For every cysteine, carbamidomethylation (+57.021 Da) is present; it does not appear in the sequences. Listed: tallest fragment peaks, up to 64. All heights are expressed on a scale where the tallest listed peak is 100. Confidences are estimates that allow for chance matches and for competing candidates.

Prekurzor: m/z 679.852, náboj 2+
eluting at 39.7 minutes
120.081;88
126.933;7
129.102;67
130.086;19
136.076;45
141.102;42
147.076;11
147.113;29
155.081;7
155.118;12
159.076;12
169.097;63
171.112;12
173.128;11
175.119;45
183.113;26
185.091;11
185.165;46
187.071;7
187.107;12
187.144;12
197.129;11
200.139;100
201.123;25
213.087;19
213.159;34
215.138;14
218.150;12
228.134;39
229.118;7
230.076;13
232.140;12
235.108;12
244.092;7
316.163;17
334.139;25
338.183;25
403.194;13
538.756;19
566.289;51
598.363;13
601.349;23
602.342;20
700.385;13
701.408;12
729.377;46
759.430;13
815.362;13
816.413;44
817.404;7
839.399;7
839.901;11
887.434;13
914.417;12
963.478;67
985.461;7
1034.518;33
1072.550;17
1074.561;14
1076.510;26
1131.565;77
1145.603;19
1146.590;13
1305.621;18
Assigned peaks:
147.113,y1
218.150,y2
729.377,y7
816.413,y8
963.478,y9
1034.518,y10
1131.565,y11
566.289,y11^2
228.134,b2
129.102,y1-H2O
130.086,y1-NH3
201.123,y2-NH3
200.139,a2
316.163,internal-PAF
403.194,internal-PAFS
120.081,imm. F
Possible sequences: {"NLPAFSPDEAVAK": "almost certain, 99%"}
Modified residues: none
Elemental formula: C61H95N15O20
Bonds covered: 7 of 12
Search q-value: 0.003

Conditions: The digesting enzyme was trypsin. The experiment used HCD for fragmentation.